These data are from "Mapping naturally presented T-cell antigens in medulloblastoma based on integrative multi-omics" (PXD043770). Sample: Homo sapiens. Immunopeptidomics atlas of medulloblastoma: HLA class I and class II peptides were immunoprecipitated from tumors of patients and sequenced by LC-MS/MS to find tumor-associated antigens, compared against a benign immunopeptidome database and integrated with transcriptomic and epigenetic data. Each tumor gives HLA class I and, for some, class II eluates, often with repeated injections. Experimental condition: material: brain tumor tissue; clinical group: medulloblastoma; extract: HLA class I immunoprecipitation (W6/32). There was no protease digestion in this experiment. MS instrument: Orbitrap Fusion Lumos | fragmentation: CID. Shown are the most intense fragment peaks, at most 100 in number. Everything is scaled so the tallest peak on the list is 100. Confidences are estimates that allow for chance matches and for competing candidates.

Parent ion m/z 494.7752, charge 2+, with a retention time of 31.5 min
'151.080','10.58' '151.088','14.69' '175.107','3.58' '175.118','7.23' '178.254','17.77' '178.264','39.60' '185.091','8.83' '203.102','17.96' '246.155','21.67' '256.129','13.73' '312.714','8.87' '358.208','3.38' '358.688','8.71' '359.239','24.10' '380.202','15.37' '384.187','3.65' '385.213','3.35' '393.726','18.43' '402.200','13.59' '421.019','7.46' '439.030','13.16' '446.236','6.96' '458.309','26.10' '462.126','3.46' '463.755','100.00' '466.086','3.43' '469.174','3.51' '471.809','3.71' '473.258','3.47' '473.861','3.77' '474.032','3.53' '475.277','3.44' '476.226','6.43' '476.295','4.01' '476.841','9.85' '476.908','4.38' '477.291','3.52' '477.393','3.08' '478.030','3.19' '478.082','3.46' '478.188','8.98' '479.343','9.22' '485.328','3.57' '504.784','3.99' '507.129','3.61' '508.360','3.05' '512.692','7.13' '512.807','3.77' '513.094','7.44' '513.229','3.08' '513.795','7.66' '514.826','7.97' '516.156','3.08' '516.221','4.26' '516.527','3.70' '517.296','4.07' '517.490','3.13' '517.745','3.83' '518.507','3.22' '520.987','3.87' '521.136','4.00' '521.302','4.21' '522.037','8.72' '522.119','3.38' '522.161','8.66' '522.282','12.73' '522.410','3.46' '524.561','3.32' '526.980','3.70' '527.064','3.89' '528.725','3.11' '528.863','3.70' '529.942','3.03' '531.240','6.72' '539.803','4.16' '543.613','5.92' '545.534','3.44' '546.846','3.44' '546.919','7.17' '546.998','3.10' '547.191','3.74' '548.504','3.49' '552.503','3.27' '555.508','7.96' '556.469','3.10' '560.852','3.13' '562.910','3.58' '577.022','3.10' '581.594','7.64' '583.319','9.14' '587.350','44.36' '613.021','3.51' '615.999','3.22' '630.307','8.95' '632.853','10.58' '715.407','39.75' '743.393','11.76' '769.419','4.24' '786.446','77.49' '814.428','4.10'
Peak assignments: y1 at 175.118 | y2 at 246.155 | y3 at 359.239 | y4 at 458.309 | y5 at 587.350 | y6 at 715.407 | y6²⁺ at 358.208 | y7 at 786.446 | y7²⁺ at 393.726 | b2 at 203.102 | b4 at 402.200 | b5 at 531.240 | b6 at 630.307 | b7 at 743.393 | b8 at 814.428 | y7-NH3 at 769.419 | y7-NH3²⁺ at 385.213 | b2-H2O at 185.091 | b3-H2O at 256.129 | b4-H2O at 384.187 | b5-H2O at 513.229 | a2 at 175.107
Best hit: TTAQEVLAR (0.99)
Error: +0.9 ppm | Matched intensity: 39% | Bond coverage: 7 of 8 | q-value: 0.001 | Measured neutral mass: 987.536 Da